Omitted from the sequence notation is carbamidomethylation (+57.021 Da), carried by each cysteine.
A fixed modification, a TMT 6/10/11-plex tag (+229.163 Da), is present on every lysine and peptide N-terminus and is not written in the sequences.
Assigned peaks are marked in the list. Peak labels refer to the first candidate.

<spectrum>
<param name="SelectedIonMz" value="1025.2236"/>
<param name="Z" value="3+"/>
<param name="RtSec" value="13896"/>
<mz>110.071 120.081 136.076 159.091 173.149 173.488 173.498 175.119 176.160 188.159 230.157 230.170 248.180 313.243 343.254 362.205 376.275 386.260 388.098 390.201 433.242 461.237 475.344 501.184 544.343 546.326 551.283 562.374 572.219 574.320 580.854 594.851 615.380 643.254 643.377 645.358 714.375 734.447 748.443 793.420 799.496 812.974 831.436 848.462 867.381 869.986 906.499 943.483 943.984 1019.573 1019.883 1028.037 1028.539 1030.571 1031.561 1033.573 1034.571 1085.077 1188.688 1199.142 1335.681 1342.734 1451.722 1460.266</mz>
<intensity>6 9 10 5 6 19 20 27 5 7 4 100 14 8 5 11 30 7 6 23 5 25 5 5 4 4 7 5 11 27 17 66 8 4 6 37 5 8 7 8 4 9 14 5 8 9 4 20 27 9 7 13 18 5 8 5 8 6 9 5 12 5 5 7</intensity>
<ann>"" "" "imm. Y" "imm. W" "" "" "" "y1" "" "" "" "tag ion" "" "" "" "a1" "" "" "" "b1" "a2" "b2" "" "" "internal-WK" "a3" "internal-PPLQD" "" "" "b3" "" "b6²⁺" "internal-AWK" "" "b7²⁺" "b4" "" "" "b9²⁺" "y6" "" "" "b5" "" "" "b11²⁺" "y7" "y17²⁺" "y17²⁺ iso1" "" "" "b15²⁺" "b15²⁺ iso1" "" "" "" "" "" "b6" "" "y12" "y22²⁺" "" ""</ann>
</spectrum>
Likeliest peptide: CALAWKPPLQDGGSDIINYIVER
Estimated confidence: confident, 99%
PTMs: only the fixed ones | Formula: C133[13C]8H223N33[15N]2O39S | Calculated monoisotopic mass: 3072.6472 Da | Explained intensity: 63% | Bond coverage: 13 of 22 | Precursor neutral mass: 3072.649 Da | Stretches of unproven order: P8-L9, Q10-D11, G12-D15, N18-E22

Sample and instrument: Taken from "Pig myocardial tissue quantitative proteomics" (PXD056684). Species: Sus scrofa domesticus. Sample details: strain: Large White; material: myocardial tissue. Protease for the digest: trypsin. MS instrument: Orbitrap Fusion | fragmentation: HCD.